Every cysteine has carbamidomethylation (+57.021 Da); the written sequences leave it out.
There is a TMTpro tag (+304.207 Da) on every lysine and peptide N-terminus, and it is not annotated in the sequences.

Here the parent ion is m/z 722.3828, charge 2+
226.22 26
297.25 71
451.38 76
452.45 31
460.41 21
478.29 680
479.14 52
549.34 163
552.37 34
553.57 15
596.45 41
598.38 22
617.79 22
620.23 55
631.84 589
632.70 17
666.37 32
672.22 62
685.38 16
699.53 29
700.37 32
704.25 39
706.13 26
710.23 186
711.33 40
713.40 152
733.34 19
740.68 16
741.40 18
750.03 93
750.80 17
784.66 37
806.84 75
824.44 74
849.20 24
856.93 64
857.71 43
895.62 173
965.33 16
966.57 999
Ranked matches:
  YGWLAAPQAY (confidence 0.85)
PTMs: only the fixed ones
Precursor error: -0.6 ppm
Matched intensity: 56%
Bond coverage: 3 of 9
Protein: 1,4-alpha-glucan-branching enzyme (GBE1, Q04446)
Residues: 594-603
Order not fixed by the main ion series: Y1-L4, P7-Y10
Fragment ions: y4 at 478.29, y4 isotope at 479.14, y5 at 549.34, y6 at 620.23, parent-H2O(2+) at 713.40, b4 at 824.44, b5 at 895.62, b6 at 966.57

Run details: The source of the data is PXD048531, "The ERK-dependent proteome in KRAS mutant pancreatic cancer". Sample origin: Homo sapiens. Sample details: material: cultured cells; health: pancreatic ductal adenocarcinoma (KRAS mutant); extract: total peptides (global proteome); multiplexed conditions: SCH772984 1 uM vs vehicle (DMSO), 1 h and 24 h; fraction: 15. Digestion was done with trypsin. Peptides were fragmented with CID and the spectra were recorded on Orbitrap Fusion Lumos. Fragments were measured at unit resolution, so match them within 0.5 m/z.